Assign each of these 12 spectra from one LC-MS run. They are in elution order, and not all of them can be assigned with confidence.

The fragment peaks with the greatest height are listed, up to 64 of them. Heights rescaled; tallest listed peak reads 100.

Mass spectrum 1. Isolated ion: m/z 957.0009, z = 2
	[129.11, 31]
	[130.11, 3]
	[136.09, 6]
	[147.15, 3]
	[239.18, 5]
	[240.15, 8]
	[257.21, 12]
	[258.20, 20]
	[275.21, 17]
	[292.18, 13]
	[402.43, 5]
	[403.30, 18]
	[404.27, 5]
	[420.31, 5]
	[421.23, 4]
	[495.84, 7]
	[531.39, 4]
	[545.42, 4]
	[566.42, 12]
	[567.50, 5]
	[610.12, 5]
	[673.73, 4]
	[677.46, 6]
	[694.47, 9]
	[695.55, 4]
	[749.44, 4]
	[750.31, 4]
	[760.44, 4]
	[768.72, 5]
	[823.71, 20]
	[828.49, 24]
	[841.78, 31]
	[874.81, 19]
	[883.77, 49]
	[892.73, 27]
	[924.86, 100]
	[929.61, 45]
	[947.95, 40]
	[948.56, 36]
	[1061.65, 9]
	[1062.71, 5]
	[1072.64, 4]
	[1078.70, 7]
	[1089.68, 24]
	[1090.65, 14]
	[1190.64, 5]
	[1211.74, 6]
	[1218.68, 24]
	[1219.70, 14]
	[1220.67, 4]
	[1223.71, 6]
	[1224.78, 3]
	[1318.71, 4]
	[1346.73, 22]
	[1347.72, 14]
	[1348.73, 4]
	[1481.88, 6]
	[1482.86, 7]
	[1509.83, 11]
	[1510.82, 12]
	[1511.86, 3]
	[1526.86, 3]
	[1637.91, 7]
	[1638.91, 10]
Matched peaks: 129.11 [y1-H2O]; 136.09 [imm Y]; 147.15 [y1]; 257.21 [y2-H2O]; 258.20 [y2-NH3]; 275.21 [y2]; 403.30 [y3]; 404.27 [y3 isotope]; 495.84 [b8^2]; 545.42 [b9^2]; 566.42 [y4]; 567.50 [y4 isotope]; 677.46 [y5-NH3]; 694.47 [y5]; 695.55 [y5 isotope]; 749.44 [b6]; 841.78 [y13^2]; 883.77 [b14^2]; 947.95 [precursor-H2O^2]; 1061.65 [a9]; 1072.64 [b9-NH3]; 1089.68 [b9]; 1090.65 [b9 isotope]; 1190.64 [a10]; 1218.68 [b10]; 1219.70 [b10 isotope]; 1318.71 [a11]; 1346.73 [b11]; 1347.72 [b11 isotope]; 1481.88 [a12]; 1509.83 [b12]; 1510.82 [b12 isotope]; 1637.91 [b13]
Leading candidate: TETRFNQLVEQYKQK with an M+1 precursor
How sure: 99%
PTMs: none
Species: Homo sapiens
Residues whose order the peaks leave open: T1-E2, T3-N6, Q7-L8

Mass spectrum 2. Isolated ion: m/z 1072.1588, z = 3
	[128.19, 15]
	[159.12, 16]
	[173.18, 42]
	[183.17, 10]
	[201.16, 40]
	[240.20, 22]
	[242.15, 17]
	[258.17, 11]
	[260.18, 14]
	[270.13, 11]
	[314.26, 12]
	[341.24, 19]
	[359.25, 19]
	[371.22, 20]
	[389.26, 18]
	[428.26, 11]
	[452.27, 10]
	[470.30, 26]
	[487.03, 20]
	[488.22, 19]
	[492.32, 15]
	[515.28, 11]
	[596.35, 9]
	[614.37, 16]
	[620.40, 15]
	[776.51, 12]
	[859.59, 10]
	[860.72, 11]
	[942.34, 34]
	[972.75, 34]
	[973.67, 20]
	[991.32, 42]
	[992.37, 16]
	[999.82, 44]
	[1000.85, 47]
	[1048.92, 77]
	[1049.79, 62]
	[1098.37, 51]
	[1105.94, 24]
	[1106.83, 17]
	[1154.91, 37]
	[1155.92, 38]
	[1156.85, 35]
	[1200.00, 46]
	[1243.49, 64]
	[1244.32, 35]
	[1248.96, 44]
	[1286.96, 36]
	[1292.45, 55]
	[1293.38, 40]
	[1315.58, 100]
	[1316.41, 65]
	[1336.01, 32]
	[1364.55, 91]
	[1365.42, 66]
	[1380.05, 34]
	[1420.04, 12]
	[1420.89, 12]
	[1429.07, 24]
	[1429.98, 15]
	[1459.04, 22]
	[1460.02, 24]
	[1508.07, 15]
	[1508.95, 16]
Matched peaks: 173.18 [a2]; 183.17 [b2-H2O]; 201.16 [b2]; 240.20 [b3-H2O]; 258.17 [b3]; 341.24 [b4-H2O]; 359.25 [b4]; 470.30 [b5-H2O]; 487.03 [y8^2]; 492.32 [y4]; 614.37 [b7-H2O]; 620.40 [y5]; 776.51 [y6]; 860.72 [y17-H3PO4^2]; 972.75 [y8]; 973.67 [y8 isotope]; 991.32 [y18^2]; 1048.92 [y19^2 or y20-H3PO4^2]; 1098.37 [y20^2]; 1154.91 [y21^2]; 1248.96 [y23^2 or b26-H3PO4^2]; 1292.45 [y24^2]; 1336.01 [y25^2]; 1364.55 [y26^2]; 1429.07 [y27^2]; 1508.07 [y29^2]
Leading candidate: VTGTEGSSSTLVDYTSTSSTGGS(+79.97)PVRKSEEK
How sure: 40%
Other contenders: VTGTEGSSSTLVDYTSTSS(+79.97)TGGSPVRKSEEK (prob. 15%); VTGTEGSSSTLVDYTSTS(+79.97)STGGSPVRKSEEK (prob. 10%); VTGTEGSSSTLVDYTS(+79.97)TSSTGGSPVRKSEEK (prob. 10%)

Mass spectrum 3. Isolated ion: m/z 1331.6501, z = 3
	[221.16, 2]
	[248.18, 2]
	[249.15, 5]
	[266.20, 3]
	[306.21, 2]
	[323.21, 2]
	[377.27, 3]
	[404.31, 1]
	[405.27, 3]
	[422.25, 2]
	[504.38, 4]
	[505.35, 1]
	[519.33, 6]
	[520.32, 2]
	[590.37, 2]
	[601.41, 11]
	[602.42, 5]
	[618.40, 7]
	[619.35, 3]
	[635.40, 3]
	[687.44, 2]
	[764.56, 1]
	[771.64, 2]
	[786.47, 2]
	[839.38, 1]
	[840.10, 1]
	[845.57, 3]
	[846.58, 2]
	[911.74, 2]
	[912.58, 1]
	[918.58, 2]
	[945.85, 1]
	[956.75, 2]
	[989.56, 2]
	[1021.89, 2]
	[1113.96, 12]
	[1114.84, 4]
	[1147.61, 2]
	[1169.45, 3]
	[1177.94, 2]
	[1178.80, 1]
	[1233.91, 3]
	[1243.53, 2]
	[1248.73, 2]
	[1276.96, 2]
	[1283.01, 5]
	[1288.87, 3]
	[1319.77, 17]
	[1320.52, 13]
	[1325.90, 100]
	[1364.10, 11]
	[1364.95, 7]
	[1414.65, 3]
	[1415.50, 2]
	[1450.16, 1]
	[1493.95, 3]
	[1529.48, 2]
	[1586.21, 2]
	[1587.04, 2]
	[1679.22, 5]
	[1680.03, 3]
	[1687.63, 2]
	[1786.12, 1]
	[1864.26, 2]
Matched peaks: 248.18 [b2-H2O]; 249.15 [b2-NH3]; 266.20 [b2]; 306.21 [b3-NH3]; 323.21 [b3]; 405.27 [b4-NH3]; 422.25 [b4]; 504.38 [y4]; 505.35 [y4 isotope]; 519.33 [b5-NH3]; 520.32 [b5-NH3 isotope]; 601.41 [y5]; 602.42 [y5 isotope]; 618.40 [b6-NH3]; 619.35 [b6-NH3 isotope]; 635.40 [b6]; 918.58 [b9-NH3]; 1113.96 [y20^2 or b22^2]; 1248.73 [b13-NH3]; 1288.87 [y36^3]; 1364.10 [y24^2]; 1414.65 [y25^2]; 1493.95 [y27^2]; 1586.21 [y29^2]
Leading candidate: QHGVNVSVNASATPFQQPSGYGSHGYN(+0.98)TGRKYPPPYK with an M+1 precursor
How sure: 65%
Other contenders: QHGVNVSVNASATPFQQ(+0.98)PSGYGSHGYNTGRKYPPPYK with an M+1 precursor (prob. 10%); QHGVNVSVNASATPFQQPSGYGSHGYNTGRKYPPPYK with an M+2 precursor (prob. 5%); QHGVNVSVNASATPFQ(+0.98)QPSGYGSHGYNTGRKYPPPYK with an M+1 precursor (prob. 5%)
Species: Homo sapiens

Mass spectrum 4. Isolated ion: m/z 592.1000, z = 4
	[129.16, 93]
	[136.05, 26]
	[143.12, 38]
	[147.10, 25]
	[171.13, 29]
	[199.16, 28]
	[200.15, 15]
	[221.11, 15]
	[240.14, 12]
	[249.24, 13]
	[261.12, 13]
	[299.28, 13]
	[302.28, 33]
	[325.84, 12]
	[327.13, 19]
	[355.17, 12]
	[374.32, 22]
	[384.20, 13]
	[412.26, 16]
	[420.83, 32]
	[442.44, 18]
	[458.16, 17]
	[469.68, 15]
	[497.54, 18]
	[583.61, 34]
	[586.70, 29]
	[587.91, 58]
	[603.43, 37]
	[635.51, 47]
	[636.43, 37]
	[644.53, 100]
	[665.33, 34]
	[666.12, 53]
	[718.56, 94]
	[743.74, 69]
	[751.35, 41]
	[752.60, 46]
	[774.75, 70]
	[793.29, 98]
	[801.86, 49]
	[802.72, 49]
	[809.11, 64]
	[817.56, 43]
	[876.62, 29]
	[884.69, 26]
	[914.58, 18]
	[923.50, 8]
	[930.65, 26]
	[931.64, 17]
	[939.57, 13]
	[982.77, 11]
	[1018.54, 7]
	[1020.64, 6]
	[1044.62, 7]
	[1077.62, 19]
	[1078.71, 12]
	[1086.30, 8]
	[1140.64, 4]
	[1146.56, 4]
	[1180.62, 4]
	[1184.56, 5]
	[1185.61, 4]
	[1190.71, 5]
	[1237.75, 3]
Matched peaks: 129.16 [y1-H2O]; 147.10 [y1]; 199.16 [a2]; 302.28 [y5^2]; 374.32 [y3]; 587.91 [b10^2]; 603.43 [y5]; 635.51 [b5]; 644.53 [b11^2]; 718.56 [y6]; 751.35 [y19^3]; 774.75 [b13^2]; 809.11 [y14^2]; 817.56 [y7]; 876.62 [b7]; 930.65 [y8]; 931.64 [y8 isotope]; 1077.62 [y9]; 1078.71 [y9 isotope]; 1190.71 [y10]
Leading candidate: LIHRDLKPSNIFLVDTKQVK with an M+1 precursor
How sure: 99%
PTMs: none
Species: Homo sapiens
Residues whose order the peaks leave open: I2-D5, P8-N10, T16-K17, Q18-V19

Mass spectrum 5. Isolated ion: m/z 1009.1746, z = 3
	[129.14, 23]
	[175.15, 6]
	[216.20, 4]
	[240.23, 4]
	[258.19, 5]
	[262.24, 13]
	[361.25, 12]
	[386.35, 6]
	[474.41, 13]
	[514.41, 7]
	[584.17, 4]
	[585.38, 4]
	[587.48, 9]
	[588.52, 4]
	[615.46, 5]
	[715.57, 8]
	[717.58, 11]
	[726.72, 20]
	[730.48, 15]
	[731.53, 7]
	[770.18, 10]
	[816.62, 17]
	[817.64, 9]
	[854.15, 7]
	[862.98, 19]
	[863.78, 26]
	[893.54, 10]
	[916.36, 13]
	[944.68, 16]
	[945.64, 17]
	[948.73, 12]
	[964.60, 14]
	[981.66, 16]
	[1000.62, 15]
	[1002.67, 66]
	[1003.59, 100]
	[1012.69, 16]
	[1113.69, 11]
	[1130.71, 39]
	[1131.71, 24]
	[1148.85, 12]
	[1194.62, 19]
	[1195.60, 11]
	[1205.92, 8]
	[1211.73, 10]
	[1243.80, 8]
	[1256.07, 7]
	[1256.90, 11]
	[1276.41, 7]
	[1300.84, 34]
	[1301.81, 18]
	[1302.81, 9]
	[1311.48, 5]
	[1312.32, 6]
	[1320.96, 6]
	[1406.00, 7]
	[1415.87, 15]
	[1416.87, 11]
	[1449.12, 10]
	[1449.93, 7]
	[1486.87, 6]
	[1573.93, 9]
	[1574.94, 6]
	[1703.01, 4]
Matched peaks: 175.15 [y1]; 216.20 [b2]; 262.24 [y2]; 361.25 [y3]; 386.35 [b4]; 474.41 [y4]; 514.41 [b5]; 587.48 [y5]; 588.52 [y5 isotope]; 615.46 [b6]; 715.57 [y6]; 726.72 [b13^2]; 730.48 [b7]; 731.53 [b7 isotope]; 770.18 [b14^2]; 816.62 [y7]; 817.64 [y7 isotope]; 854.15 [b16-H2O^2]; 862.98 [b16^2]; 893.54 [b8]; 916.36 [y17^2]; 945.64 [y8]; 964.60 [b9]; 1002.67 [y9]; 1113.69 [y10-NH3]; 1130.71 [y10]; 1131.71 [y10 isotope]; 1194.62 [b11]; 1195.60 [b11 isotope]; 1205.92 [y22^2]; 1243.80 [y11]; 1256.07 [y23^2]; 1276.41 [b24^2]; 1300.84 [y12]; 1301.81 [y12 isotope]; 1311.48 [y24-H2O^2]; 1415.87 [y13]; 1416.87 [y13 isotope]; 1449.12 [y27^2]; 1486.87 [y14]; 1573.93 [y15]; 1574.94 [y15 isotope]; 1703.01 [y16]
Leading candidate: KSGLQTDYATEKESADGLQGETQLLVSR with an M+1 precursor
How sure: 70%
Other contenders: KSGLQTDYATEKESADGLQ(+0.98)GETQLLVSR (prob. 5%)

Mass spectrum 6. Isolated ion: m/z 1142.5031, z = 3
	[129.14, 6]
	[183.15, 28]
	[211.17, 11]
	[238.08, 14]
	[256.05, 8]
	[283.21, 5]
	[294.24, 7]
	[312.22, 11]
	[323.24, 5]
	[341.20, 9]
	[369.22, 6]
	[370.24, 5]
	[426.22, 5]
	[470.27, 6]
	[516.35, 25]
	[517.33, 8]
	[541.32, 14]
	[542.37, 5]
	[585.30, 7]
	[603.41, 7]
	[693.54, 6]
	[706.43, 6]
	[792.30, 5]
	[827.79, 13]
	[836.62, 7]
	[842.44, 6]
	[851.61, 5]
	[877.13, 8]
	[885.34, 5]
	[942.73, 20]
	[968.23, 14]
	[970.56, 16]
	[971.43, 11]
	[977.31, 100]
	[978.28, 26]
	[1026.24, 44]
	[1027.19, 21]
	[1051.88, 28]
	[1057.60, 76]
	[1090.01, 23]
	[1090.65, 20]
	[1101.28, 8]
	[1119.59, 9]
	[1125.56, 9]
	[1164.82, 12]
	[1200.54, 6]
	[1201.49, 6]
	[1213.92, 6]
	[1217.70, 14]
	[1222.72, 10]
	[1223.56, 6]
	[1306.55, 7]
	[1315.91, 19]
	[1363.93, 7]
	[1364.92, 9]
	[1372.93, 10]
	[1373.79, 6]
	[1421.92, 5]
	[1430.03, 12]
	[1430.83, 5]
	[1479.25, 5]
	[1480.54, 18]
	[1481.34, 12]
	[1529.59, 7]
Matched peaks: 129.14 [y1-H2O]; 238.08 [b3-H2O]; 256.05 [b3]; 369.22 [b4]; 470.27 [b5]; 516.35 [y5]; 517.33 [y5 isotope]; 585.30 [y6-H3PO4]; 827.79 [y15-H3PO4^2]; 885.34 [b9]; 977.31 [y17^2]; 1026.24 [y18^2]; 1057.60 [y28^3]; 1090.01 [y29^3]; 1125.56 [y10-H3PO4]; 1164.82 [y21-H3PO4^2]; 1213.92 [y21^2]; 1372.93 [y25-H3PO4^2]; 1421.92 [y25^2]; 1430.03 [y26-H3PO4^2]; 1480.54 [y27-H3PO4^2]
Leading candidate: ASPITNDGEDEFVPSDGLDKDEYTFS(+79.97)PGKSK
How sure: 35%
Other contenders: ASPITNDGEDEFVPS(+79.97)DGLDKDEYTFSPGKSK (prob. 35%); ASPITNDGEDEFVPSDGLDKDEYT(+79.97)FSPGKSK (prob. 5%); ASPITNDGEDEFVPSDGLDKDEY(+79.97)TFSPGKSK (prob. 5%)

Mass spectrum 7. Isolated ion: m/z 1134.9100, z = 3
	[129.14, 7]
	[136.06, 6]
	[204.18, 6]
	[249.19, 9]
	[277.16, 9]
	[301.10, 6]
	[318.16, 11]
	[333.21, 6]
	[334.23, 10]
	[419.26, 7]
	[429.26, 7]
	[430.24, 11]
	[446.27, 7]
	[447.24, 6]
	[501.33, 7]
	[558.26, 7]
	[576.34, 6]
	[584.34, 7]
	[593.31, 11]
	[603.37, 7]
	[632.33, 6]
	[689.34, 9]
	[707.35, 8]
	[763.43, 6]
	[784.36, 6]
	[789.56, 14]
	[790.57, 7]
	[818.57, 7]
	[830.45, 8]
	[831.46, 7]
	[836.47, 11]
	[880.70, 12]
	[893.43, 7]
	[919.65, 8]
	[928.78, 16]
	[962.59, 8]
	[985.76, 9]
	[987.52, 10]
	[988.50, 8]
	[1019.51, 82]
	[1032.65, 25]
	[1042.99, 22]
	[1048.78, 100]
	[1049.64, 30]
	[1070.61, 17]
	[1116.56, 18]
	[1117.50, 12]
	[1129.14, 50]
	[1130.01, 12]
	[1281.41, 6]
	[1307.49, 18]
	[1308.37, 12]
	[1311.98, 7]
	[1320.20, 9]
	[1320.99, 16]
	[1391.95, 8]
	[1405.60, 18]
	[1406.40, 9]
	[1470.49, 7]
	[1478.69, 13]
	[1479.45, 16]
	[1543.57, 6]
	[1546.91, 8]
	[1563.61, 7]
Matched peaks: 129.14 [y1-H2O]; 204.18 [y2]; 249.19 [a2]; 277.16 [b2]; 301.10 [y3-NH3]; 318.16 [y3]; 334.23 [b3]; 419.26 [a4]; 446.27 [y4]; 576.34 [y5-NH3]; 593.31 [y5]; 763.43 [b7]; 789.56 [y7]; 790.57 [y7 isotope]; 893.43 [y15^2]; 928.78 [y16^2]; 1032.65 [b10]; 1042.99 [y29^3]; 1129.14 [precursor-H2O^3]; 1307.49 [b24^2]; 1320.99 [y24^2]; 1405.60 [b26^2]; 1478.69 [y27^2]; 1479.45 [b27^2]; 1543.57 [b28^2]; 1546.91 [b15]
Leading candidate: YLGINSDGLVVGRSDAIGPREQ(+0.98)WEPVFQNGK
How sure: 35%

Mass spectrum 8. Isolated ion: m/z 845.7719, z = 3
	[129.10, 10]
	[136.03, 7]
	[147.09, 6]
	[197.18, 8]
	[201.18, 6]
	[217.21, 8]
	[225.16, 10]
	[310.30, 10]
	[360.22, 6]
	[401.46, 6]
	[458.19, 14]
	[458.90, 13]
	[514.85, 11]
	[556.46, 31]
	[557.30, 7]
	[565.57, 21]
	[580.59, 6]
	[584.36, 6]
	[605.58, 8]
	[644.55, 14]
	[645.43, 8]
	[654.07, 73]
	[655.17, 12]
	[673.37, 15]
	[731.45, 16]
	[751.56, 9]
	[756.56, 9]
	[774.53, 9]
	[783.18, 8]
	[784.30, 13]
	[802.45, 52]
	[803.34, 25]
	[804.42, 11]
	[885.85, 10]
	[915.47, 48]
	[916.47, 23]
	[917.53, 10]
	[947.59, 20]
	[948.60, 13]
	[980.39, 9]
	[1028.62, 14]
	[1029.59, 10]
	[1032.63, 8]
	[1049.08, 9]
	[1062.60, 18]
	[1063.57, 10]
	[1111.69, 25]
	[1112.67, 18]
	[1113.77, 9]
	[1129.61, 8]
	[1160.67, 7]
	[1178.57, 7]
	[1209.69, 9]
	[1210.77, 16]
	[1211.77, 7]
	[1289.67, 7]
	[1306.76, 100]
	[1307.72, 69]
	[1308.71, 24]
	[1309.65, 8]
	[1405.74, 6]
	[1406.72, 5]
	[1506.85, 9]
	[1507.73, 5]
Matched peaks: 129.10 [y1-H2O]; 136.03 [imm Y]; 147.09 [y1]; 197.18 [a2]; 225.16 [b2]; 310.30 [a3]; 458.19 [b8^2]; 514.85 [b9^2]; 556.46 [b10-H2O^2]; 565.57 [b10^2]; 584.36 [b5-H2O]; 605.58 [y10^2]; 644.55 [y5]; 645.43 [y5 isotope]; 654.07 [y11^2]; 673.37 [b6]; 731.45 [y6]; 802.45 [b7]; 803.34 [b7 isotope]; 915.47 [b8]; 916.47 [b8 isotope]; 947.59 [y8]; 948.60 [y8 isotope]; 1028.62 [b9]; 1029.59 [b9 isotope]; 1062.60 [y9]; 1063.57 [y9 isotope]; 1111.69 [b10-H2O]; 1112.67 [b10-H2O isotope]; 1129.61 [b10]; 1209.69 [y10]; 1210.77 [b11-H2O]; 1211.77 [b11-H2O isotope]; 1289.67 [y11-NH3]; 1306.76 [y11]; 1307.72 [y11 isotope]; 1405.74 [y12]; 1406.72 [y12 isotope]; 1506.85 [y13]; 1507.73 [y13 isotope]
Leading candidate: HSLYTAELITVPFDSESPIRMK with an M+1 precursor
How sure: 99%
PTMs: none
Species: Homo sapiens
Residues whose order the peaks leave open: H1-S2, L3-A6, S15-E16, P18-M21

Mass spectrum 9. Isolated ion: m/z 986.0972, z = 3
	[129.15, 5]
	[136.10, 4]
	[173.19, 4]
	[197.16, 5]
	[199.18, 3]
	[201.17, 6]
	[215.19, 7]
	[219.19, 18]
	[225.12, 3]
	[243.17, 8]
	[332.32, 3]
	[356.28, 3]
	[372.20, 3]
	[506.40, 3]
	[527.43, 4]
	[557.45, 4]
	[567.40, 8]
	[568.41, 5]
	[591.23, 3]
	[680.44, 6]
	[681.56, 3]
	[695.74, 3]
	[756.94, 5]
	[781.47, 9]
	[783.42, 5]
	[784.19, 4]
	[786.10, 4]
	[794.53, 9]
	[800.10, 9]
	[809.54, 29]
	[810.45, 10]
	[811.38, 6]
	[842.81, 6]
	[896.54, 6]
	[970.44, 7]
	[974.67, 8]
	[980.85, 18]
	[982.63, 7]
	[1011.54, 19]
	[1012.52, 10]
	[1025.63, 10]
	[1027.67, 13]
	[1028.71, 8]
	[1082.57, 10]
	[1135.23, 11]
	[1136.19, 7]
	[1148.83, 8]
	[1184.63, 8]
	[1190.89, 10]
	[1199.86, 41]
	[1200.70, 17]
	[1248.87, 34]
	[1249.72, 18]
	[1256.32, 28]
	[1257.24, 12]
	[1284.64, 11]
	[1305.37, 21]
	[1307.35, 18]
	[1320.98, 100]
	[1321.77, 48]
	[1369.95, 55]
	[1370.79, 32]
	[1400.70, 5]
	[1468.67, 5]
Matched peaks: 136.10 [imm Y]; 173.19 [a2]; 219.19 [y2]; 506.40 [b9^2]; 781.47 [a7]; 809.54 [b7]; 810.45 [b7 isotope]; 896.54 [b8]; 1011.54 [b9]; 1012.52 [b9 isotope]; 1025.63 [y19-H3PO4^2]; 1027.67 [y9]; 1028.71 [y9 isotope]; 1082.57 [b10]; 1135.23 [b21-H3PO4^2]; 1148.83 [b20^2]; 1199.86 [b22-H3PO4^2]; 1248.87 [b22^2]; 1256.32 [b23-H3PO4^2]; 1284.64 [b12]; 1305.37 [b23^2]; 1320.98 [b24-H3PO4^2]; 1369.95 [b24^2]; 1468.67 [b14-H3PO4]
Leading candidate: LSSSDRYSDASDDS(+79.97)FSEPRIAELEIS
How sure: 60%
Other contenders: LSSSDRYSDASDDSFS(+79.97)EPRIAELEIS (prob. 25%); LSSSDRYSDAS(+79.97)DDSFSEPRIAELEIS (prob. 15%)
Species: Homo sapiens

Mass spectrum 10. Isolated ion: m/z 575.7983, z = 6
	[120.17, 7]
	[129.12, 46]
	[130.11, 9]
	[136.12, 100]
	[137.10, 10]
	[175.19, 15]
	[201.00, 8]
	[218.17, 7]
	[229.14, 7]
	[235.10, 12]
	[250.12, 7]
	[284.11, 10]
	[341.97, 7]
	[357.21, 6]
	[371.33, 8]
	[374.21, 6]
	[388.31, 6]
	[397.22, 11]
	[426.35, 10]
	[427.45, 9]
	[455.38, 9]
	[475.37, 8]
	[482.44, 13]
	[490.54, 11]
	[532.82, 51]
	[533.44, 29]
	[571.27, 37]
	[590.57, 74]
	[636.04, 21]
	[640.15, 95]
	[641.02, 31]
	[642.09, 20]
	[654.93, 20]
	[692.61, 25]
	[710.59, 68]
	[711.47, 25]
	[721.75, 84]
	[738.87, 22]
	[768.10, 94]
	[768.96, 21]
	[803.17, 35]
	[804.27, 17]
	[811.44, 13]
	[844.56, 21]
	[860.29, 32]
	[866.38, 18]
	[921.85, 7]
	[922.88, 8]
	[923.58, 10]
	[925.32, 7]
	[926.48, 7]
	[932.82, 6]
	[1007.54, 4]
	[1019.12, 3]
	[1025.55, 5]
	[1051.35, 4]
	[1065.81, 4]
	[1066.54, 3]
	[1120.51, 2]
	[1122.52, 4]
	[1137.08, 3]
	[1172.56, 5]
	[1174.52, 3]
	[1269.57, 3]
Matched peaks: 120.17 [imm F]; 136.12 [imm Y]; 175.19 [y1]; 235.10 [b2]; 397.22 [y6^2]; 482.44 [y8^2 or y4-H2O]; 532.82 [y9^2]; 590.57 [y10^2]; 640.15 [y11^2]; 710.59 [b13^2]; 721.75 [y12^2]; 768.10 [b14^2]; 803.17 [y13^2]; 860.29 [y14^2]; 866.38 [b16^2 or a8]; 922.88 [b17^2]; 1007.54 [b9-H2O]; 1025.55 [b9]; 1120.51 [b10-H2O]
Leading candidate: SM(+15.99)KFVDGLMIHSGDPVNYYVDTAVRHVLLR with an M+1 precursor
How sure: 90%
Other contenders: SMKFVDGLM(+15.99)IHSGDPVNYYVDTAVRHVLLR with an M+1 precursor (prob. 5%)
PTMs: oxidation on M2
Species: Homo sapiens
Residues whose order the peaks leave open: S1-M2, K3-M9, I10-G13, P15-V16, T22-V24, R25-L29

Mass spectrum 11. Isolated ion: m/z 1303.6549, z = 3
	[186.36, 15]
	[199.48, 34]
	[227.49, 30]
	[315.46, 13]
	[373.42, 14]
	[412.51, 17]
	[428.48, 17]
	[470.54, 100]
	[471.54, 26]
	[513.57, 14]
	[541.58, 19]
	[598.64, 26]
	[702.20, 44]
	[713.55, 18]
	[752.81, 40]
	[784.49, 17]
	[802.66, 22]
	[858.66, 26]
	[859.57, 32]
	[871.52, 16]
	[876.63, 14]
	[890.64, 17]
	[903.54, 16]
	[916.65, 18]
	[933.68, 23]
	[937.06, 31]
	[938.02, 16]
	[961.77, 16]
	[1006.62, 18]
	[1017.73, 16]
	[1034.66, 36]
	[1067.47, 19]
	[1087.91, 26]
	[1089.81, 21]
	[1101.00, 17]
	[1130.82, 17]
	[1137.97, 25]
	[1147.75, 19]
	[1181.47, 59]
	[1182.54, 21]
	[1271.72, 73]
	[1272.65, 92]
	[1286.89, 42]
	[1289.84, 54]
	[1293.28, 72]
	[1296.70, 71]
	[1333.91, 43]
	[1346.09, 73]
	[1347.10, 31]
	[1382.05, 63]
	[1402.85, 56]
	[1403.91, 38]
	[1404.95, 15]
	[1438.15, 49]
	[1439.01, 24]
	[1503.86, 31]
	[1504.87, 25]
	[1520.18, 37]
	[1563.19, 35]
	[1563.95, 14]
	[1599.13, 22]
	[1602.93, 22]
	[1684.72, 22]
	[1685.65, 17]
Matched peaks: 199.48 [a2]; 227.49 [b2]; 373.42 [y3]; 412.51 [b4]; 470.54 [y4]; 471.54 [y4 isotope]; 541.58 [b5]; 598.64 [y5 or b6]; 702.20 [y12^2]; 713.55 [b7]; 752.81 [y13^2]; 784.49 [b8]; 858.66 [y15^2]; 871.52 [b9]; 890.64 [y7]; 961.77 [y8 or b18^2]; 1006.62 [a10]; 1017.73 [b10-NH3]; 1034.66 [b10]; 1089.81 [y9]; 1130.82 [b11-NH3]; 1137.97 [y20^2]; 1147.75 [b11]; 1181.47 [y21^2]; 1293.28 [b25-H2O^2 or y23-H2O^2]; 1346.09 [y24^2 or b26^2]; 1402.85 [y12]; 1403.91 [y12 isotope]; 1438.15 [y26^2]; 1503.86 [y13]; 1504.87 [y13 isotope]; 1563.19 [y28^2]; 1602.93 [y14]; 1684.72 [y31^2]
Leading candidate: ILGQEGDASYLASEISTWDGVIVTPSEKAYEKPPEK with an M+1 precursor
How sure: 99%
PTMs: none
Species: Homo sapiens
Residues whose order the peaks leave open: G3-Q4, G6-D7, A12-I15, T17-V21, P25-E27, K28-A29, Y30-K32, P34-K36

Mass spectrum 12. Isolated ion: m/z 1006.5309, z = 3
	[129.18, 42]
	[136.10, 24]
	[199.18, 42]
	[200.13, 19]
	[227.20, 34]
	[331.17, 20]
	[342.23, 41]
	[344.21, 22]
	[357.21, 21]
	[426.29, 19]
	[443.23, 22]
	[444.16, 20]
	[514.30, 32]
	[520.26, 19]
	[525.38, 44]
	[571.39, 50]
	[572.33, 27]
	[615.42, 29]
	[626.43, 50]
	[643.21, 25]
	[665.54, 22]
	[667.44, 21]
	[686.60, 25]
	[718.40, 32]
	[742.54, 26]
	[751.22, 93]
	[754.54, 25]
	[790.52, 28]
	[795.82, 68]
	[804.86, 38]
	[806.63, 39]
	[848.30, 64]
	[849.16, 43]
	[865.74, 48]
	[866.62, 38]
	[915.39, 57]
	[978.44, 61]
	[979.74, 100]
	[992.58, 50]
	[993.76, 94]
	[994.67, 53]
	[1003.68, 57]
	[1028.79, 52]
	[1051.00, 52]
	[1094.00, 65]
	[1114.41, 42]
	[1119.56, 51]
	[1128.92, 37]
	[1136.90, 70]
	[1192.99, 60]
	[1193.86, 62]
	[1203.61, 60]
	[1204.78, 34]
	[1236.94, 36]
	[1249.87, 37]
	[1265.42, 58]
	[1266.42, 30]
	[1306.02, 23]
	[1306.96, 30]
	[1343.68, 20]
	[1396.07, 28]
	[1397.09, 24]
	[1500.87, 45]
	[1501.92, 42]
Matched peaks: 199.18 [a2]; 227.20 [b2]; 342.23 [b3]; 525.38 [y5]; 615.42 [b6-H2O]; 626.43 [y6]; 751.22 [y14^2]; 754.54 [y7]; 795.82 [y22^3]; 915.39 [y17^2]; 979.74 [y18^2]; 1136.90 [y21^2]; 1192.99 [y22^2]; 1203.61 [y11]; 1204.78 [y11 isotope]; 1236.94 [y23^2]; 1265.42 [y24^2]; 1396.07 [y26^2]; 1500.87 [y14]; 1501.92 [y14 isotope]
Leading candidate: LLDFGSLSNLQVTQ(+0.98)PTVGMNFKTPRGPV
How sure: 45%
Other contenders: LLDFGSLSNLQVTQPTVGMN(+0.98)FKTPRGPV (prob. 20%); LLDFGSLSNLQ(+0.98)VTQPTVGMNFKTPRGPV (prob. 20%); LLDFGSLSN(+0.98)LQVTQPTVGMNFKTPRGPV (prob. 10%)
Species: Homo sapiens

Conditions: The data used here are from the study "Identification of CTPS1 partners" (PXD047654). Organism of origin: Homo sapiens. Experimental condition: strain: HEK293T; material: cells; extract: GFP-Trap immunoprecipitate, on-bead tryptic digest. Proteins were cut into peptides with trypsin. The peptide ions were fragmented by HCD; the mass spectrometer was Orbitrap Fusion. Expect fragment mass errors of up to 0.5 m/z.